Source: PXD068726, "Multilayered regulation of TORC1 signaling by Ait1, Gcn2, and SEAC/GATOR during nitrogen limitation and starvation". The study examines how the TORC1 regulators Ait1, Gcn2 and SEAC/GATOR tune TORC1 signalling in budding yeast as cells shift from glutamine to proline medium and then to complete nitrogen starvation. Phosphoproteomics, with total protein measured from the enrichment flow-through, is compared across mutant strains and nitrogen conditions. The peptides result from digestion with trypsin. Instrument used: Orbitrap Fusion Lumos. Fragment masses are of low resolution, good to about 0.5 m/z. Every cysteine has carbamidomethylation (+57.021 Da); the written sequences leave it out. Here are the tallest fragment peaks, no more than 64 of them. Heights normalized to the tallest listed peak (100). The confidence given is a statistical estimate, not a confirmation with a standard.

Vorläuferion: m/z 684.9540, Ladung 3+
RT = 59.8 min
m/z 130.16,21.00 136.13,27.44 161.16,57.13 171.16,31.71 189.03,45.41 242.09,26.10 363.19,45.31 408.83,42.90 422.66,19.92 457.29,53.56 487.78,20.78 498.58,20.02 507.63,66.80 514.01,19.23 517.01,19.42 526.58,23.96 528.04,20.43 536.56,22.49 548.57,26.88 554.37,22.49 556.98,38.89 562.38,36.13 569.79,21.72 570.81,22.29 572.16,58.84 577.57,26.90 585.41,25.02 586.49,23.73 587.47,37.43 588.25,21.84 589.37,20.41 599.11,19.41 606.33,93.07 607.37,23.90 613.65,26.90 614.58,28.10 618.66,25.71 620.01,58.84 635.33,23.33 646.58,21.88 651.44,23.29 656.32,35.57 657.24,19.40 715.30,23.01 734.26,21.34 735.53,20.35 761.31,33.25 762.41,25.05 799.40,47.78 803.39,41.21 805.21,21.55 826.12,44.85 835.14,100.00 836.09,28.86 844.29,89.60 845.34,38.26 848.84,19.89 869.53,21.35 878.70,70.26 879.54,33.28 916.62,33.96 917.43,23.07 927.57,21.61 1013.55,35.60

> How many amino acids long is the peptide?
Length: 17 residues.

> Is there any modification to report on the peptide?
Yes, report phosphorylation on T8 and phosphorylation on S11.

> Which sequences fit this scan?
  TSATREDT(+79.97)PLS(+79.97)QNESTR, probability 95%

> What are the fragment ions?
y5 at 606.33; y8²⁺ at 507.63; a2 at 161.16; b2 at 189.03; y3 at 363.19; y7-H3PO4 at 803.39; b7 at 761.31; b3-H2O at 242.09; y5 isotope at 607.37; b11-H2O²⁺ or y16³⁺ at 651.44; b12-H2O²⁺ at 715.30; y16-H3PO4²⁺ at 927.57; y6 at 734.26; b10-H3PO4²⁺ at 528.04; b8-H3PO4²⁺ at 422.66

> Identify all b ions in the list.
b2 and b7.

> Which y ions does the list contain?
y3, y5, y6 and y8.

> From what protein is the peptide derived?
ISWI chromatin-remodeling complex ATPase ISW2 (ISW2, Q08773), residues 1072 to 1088.